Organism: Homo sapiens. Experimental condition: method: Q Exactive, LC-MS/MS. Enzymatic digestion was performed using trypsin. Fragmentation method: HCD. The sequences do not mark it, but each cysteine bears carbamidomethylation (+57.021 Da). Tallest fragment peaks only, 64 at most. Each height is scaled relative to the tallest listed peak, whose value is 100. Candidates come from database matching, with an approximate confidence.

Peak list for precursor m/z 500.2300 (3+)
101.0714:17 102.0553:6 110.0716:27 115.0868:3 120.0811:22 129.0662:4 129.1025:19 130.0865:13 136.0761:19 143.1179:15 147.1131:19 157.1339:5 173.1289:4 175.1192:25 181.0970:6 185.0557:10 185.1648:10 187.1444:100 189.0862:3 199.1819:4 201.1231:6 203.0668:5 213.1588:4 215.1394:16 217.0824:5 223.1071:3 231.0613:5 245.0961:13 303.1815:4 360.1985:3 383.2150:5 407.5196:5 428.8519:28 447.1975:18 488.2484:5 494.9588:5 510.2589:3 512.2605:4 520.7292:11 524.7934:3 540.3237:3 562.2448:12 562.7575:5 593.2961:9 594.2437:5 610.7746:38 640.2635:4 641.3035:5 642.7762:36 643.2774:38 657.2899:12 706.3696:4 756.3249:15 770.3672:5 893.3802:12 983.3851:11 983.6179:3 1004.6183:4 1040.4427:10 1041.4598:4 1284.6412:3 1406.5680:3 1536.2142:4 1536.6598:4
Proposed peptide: TLPM[Oxidation]FHDEEHAR 99%
Mods: oxidation on M4
Formula: C64H95N19O21S
Calculated monoisotopic mass: 1497.6671 Da
Precursor mass error: +0.7 ppm
Organism: Homo sapiens
Precursor neutral mass: 1497.668 Da
Assigned peaks: y1 = 175.1192, y3 = 383.2150, y4 = 512.2605, y5 = 641.3035, y6 = 756.3249, y7 = 893.3802, y7^2 = 447.1975, y8 = 1040.4427, y8^2 = 520.7292, y9^2 = 594.2437, y10^2 = 642.7762, y10^3 = 428.8519, b2 = 215.1394, y10-64^2 = 610.7746, a2 = 187.1444, int PM[Oxidation] = 245.0961, imm E = 102.0553, imm H = 110.0716, imm F = 120.0811, y10^2 iso1 = 643.2774